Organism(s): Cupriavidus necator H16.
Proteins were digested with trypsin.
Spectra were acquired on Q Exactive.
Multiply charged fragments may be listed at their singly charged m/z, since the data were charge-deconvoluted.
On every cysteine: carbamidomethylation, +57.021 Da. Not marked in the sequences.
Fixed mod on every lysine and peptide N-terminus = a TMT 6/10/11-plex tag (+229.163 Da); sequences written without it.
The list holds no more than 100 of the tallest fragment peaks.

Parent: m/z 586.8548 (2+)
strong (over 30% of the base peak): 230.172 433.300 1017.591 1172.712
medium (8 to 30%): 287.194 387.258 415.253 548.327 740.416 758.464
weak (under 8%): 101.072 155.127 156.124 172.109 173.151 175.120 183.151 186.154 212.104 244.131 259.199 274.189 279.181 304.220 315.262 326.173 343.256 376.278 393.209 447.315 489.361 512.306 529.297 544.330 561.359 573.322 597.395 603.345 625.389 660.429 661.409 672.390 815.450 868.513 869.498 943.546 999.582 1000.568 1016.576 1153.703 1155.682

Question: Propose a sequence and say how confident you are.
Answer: {"GQPIDGK": "secure, 99%"}

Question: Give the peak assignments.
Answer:
mz,ion
1172.712,p
433.300,y2
230.172,whole tag
415.253,b2
758.464,y5
740.416,b5
387.258,a2
287.194,b1
548.327,y3
376.278,y1
625.389,b4
597.395,a4
259.199,a1
661.409,y4
868.513,y6-H2O
101.072,imm Q
512.306,b3
869.498,y6-NH3
326.173,int. PID